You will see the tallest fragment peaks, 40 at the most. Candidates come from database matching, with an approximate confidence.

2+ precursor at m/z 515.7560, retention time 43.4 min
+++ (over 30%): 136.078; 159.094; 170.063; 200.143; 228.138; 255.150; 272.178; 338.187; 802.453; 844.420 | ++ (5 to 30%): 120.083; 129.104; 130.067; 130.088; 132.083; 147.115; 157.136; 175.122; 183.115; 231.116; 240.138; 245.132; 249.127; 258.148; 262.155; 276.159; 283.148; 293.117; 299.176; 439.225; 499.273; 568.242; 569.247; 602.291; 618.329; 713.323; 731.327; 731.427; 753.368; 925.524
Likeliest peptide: WLEYYEK (prob. 0.99)
Mods: none
Calculated mass: 1029.4807 Da
Precursor mass error: +16.2 ppm
Explained intensity: 34%
Cleavages seen: 5 of 6
Protein match: Ribosome biogenesis GTPase A (ylqF, A0A1D2LWK7)
Position in protein: 71-77
Protein's organism: Brochothrix thermosphacta
Precursor neutral mass: 1029.497 Da
Peak identities: {"y1-H2O": 129.104, "y1-NH3": 130.088, "immonium Y": 136.078, "y1": 147.115, "immonium W": 159.094, "y2-H2O": 258.148, "a2": 272.178, "y2": 276.159, "y3": 439.225, "y4": 602.291, "y5-H2O": 713.323, "y6": 844.420}

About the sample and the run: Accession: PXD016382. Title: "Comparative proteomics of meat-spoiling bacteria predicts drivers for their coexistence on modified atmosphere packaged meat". Sample details: material: bacterial cells; medium: meat simulation medium; time: exponential growth phase. The sample was digested using trypsin. Spectra from Q Exactive HF-X, fragmentation method HCD.